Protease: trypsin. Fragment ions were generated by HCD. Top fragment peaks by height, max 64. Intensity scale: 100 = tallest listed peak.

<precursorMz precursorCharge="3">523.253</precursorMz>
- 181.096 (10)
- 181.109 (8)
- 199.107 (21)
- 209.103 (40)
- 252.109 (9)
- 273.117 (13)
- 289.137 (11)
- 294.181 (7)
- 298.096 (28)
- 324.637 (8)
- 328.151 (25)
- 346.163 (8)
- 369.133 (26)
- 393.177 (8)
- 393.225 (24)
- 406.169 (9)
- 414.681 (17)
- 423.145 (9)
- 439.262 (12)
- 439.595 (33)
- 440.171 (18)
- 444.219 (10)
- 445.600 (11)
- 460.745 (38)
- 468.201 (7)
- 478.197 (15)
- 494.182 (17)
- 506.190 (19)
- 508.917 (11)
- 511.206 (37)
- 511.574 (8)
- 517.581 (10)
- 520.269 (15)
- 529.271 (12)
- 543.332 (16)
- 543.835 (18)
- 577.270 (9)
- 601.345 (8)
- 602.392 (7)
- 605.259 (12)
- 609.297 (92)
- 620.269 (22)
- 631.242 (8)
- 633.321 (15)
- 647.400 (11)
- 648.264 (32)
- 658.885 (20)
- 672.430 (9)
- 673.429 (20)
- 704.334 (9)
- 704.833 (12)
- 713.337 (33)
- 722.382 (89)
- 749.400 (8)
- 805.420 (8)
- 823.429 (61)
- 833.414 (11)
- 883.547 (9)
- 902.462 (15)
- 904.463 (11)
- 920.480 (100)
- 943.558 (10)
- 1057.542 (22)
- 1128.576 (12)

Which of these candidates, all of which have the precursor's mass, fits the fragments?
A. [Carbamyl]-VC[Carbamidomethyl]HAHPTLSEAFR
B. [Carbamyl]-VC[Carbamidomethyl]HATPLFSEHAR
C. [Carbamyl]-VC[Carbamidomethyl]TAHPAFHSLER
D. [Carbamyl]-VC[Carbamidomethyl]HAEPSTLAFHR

Answer A: [Carbamyl]-VC[Carbamidomethyl]HAHPTLSEAFR.

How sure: high
Marked peaks:
181.096	int. PT-18
181.109	int. HA-28
199.107	int. PT
209.103	int. HA
298.096	int. C[Carbamidomethyl]H
324.637	b5^2
346.163	int. HAH
369.133	int. C[Carbamidomethyl]HA
393.225	y3
414.681	b7-18^2
440.171	b3
460.745	y8^2
506.190	int. C[Carbamidomethyl]HAH
511.206	b4
517.581	p-17^3
520.269	y9-18^2
529.271	y9^2
609.297	y5
620.269	a5
633.321	y11^2
648.264	b5
704.334	y12-18^2
704.833	y12-18^2 iso1
713.337	y12^2
722.382	y6
805.420	y7-18
823.429	y7
920.480	y8
1057.542	y9
1128.576	y10